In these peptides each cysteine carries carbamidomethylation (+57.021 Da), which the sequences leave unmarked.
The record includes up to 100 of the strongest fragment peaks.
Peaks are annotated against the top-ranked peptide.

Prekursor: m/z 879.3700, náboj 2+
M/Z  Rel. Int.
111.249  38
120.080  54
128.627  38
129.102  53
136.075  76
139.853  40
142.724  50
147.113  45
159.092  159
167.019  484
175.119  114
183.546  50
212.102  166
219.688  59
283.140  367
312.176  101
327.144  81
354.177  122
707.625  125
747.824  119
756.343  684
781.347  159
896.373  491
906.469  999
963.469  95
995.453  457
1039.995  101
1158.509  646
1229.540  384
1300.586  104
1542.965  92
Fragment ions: immonium Y = 136.075; y1+ = 175.119; internal PN = 212.102; internal PNA = 283.140; y2+ = 312.176; internal PNAA = 354.177; y13-NH3++ = 747.824; y13++ = 756.343; y6+ = 781.347; y7+ = 896.373; y8+ = 995.453; y9+ = 1158.509; y10+ = 1229.540; y11+ = 1300.586
Peptide: MDPNAAYVN(+0.98)MSNHHR
How sure: probable
Elemental formula: C72H108N24O24S2
Monoisotopic mass: 1756.7410 Da
Mass error: -8.8 ppm
Backbone bonds with an ion: 9 of 14
From protein: Corticosteroid-binding globulin (SERPINA6, P08185)
Residues: 23-37
Order taken from the database: M1-D2, P3-N4, M10-H13

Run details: In terms of species, the sample is from Homo sapiens. The data were collected using HCD fragmentation.